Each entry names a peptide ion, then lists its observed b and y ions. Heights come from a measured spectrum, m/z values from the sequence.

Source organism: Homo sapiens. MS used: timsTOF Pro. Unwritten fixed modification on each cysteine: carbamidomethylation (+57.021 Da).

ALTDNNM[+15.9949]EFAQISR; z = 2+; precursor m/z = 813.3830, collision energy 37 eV
[262.1510,50] y(2)
[375.2350,77] y(3)
[503.2936,97] y(4)
[515.2460,52] b(5)
[574.3307,100] y(5)
[629.2889,45] b(6)
[721.3992,87] y(6)
[776.3243,46] b(7)
[850.4418,61] y(7)
[905.3669,23] b(8)
[997.4772,22] y(8)
[1111.5200,54] y(9)
[1225.5630,10] y(10)
[1340.5900,9] y(11)
[1364.6151,64] b(12)

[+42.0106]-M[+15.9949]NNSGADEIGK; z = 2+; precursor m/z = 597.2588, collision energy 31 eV
[204.1343,12] y(2)
[317.2183,17] y(3)
[418.1391,37] b(3)
[446.2609,54] y(4)
[505.1711,80] b(4)
[561.2878,59] y(5)
[562.1926,6] b(5)
[632.3250,41] y(6)
[633.2297,35] b(6)
[689.3464,60] y(7)
[776.3785,100] y(8)
[877.2993,14] b(8)
[890.4214,23] y(9)
[1004.4644,97] y(10)

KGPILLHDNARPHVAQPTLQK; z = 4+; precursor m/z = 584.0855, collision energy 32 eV
[283.1765,58] b(3)
[380.2474,54] b(7)^2
[388.2554,55] y(3)
[396.2605,41] b(4)
[489.3031,47] y(4)
[509.3446,56] b(5)
[511.2931,52] y(9)^2
[530.3009,100] b(10)^2
[586.3559,89] y(5)
[622.4286,47] b(6)
[673.3886,9] y(12)^2
[725.4073,17] b(13)^2
[759.4875,48] b(7)
[774.9415,56] b(14)^2
[785.4516,29] y(7)
[787.9235,33] y(14)^2
[810.4601,38] b(15)^2
[856.4530,35] y(15)^2
[874.4894,54] b(16)^2
[874.5145,37] b(8)
[884.5200,35] y(8)
[912.9950,42] y(16)^2
[969.5370,44] y(17)^2
[973.5396,56] b(18)^2
[1026.0791,39] y(18)^2
[1312.7484,19] b(12)

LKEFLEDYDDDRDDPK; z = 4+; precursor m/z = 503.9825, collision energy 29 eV
[242.1863,48] b(2)
[244.1656,53] y(2)
[359.1925,13] y(3)
[371.2289,32] b(3)
[373.1774,58] y(6)^2
[438.2291,7] b(7)^2
[488.2043,41] y(8)^2
[518.2973,75] b(4)
[569.7360,38] y(9)^2
[627.2495,78] y(10)^2
[631.3813,100] b(5)
[745.3475,30] y(6)
[860.3745,28] y(7)
[875.4509,34] b(7)
[975.4014,9] y(8)
[1138.4647,16] y(9)

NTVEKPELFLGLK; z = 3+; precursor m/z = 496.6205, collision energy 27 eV
[317.2183,60] y(3)
[430.3024,80] y(4)
[456.2453,38] b(8)^2
[458.7787,54] y(8)^2
[522.8262,10] y(9)^2
[572.3038,33] b(5)
[577.3708,34] y(5)
[587.3475,59] y(10)^2
[636.8817,100] y(11)^2
[669.3566,52] b(6)
[687.4056,54] y(12)^2
[690.4549,43] y(6)
[798.3992,68] b(7)
[916.5502,57] y(8)